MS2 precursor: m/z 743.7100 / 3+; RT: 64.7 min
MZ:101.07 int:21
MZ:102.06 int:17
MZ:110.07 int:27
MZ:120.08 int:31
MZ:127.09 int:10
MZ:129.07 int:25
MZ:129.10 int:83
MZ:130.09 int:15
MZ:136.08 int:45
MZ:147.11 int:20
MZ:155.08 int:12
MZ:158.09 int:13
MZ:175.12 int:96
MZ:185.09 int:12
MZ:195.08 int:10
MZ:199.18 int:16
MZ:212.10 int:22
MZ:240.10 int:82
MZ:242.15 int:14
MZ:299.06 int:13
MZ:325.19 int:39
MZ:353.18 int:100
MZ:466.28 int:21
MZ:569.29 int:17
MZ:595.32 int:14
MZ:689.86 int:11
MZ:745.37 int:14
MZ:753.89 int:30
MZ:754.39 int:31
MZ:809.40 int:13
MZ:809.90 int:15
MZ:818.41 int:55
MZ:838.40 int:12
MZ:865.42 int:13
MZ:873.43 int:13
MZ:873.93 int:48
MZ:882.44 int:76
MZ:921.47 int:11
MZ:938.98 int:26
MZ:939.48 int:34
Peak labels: 353.18 b3, 175.12 y1, 240.10 b2, 882.44 b14++, 818.41 y12++, 136.08 immonium Y, 325.19 a3, 939.48 y14++ isotope, 754.39 y11++ isotope, 753.89 y11++, 938.98 y14++, 212.10 a2, 466.28 y3, 101.07 immonium Q, 102.06 immonium E, 569.29 y8++, 809.90 y12-NH3++, 745.37 y11-NH3++, 242.15 int. QL, 595.32 y4, 873.43 b14-H2O++, 158.09 y1-NH3, 809.40 b13-NH3++, 689.86 y10++
Putative peptide: [Gln->pyro-Glu]-QQLLQEQQLREQEEYKR
P(correct): 90%
Mods: cyclisation to pyroglutamate on the N-terminus; Molecular formula: C95H153N29O33; Error: -4.7 ppm; Share of listed intensity explained: 70%; Bond coverage: 9 of 16; Species: Homo sapiens; Measured neutral mass: 2228.108 Da

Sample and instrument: In terms of species, the sample is from Homo sapiens. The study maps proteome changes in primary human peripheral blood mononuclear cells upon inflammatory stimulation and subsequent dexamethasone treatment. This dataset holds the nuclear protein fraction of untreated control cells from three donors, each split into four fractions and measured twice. Recorded for this sample: material: peripheral blood mononuclear cells; treatment: untreated control; extract: nuclear proteins; method: Q Exactive LC-MS/MS. Protease: trypsin. Which fragmentation method? HCD.